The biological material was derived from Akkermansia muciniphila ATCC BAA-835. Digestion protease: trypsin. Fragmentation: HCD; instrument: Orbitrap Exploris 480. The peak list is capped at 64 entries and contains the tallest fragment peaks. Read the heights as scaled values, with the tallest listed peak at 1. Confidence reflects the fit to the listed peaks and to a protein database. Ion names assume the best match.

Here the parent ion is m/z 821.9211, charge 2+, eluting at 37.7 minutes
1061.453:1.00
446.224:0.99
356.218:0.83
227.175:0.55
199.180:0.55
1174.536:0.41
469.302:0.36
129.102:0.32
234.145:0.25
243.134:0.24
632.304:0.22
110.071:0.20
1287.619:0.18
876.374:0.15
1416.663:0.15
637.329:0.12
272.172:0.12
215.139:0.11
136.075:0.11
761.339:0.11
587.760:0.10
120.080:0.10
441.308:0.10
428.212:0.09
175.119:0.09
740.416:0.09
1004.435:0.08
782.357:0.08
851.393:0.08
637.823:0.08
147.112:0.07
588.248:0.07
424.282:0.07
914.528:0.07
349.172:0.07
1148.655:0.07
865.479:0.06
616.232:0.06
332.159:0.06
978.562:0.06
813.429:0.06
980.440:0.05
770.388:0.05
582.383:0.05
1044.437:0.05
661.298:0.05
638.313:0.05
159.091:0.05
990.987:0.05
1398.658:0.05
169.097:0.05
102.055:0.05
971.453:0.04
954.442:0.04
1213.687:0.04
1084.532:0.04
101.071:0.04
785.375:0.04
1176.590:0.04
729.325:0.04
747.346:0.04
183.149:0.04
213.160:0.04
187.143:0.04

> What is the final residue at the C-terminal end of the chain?
Residue: lysine (K).

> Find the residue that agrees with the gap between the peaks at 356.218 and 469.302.
The distance between the peaks is 113.084, which fits the residue mass of leucine or isoleucine (L/I), 113.084.

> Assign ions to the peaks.
y_1 at 147.112 | y_2 at 234.145 | y_3 at 349.172 | y_4 at 446.224 | y_5 at 632.304 | y_6 at 761.339 | y_7 at 876.374 | y_8 at 1004.435 | y_9 at 1061.453 | y_10 at 1174.536 | y_11 at 1287.619 | y_12 at 1416.663 | b_2 at 227.175 | b_3 at 356.218 | b_4 at 469.302 | b_5 at 582.383 | y_1-H2O at 129.102 | y_4-H2O at 428.212 | y_12-H2O at 1398.658 | a_2 at 199.180 | a_4 at 441.308 | int(LE-CO) at 215.139 | int(LE) at 243.134 | imm. Q at 101.071 | imm. E at 102.055 | imm. W at 159.091

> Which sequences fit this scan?
1) ILELLGQDEWPDSK (0.99)

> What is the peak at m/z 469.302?
The m/z 469.302 peak is b_4, meaning the first 4 residues (ILEL), charge 1+.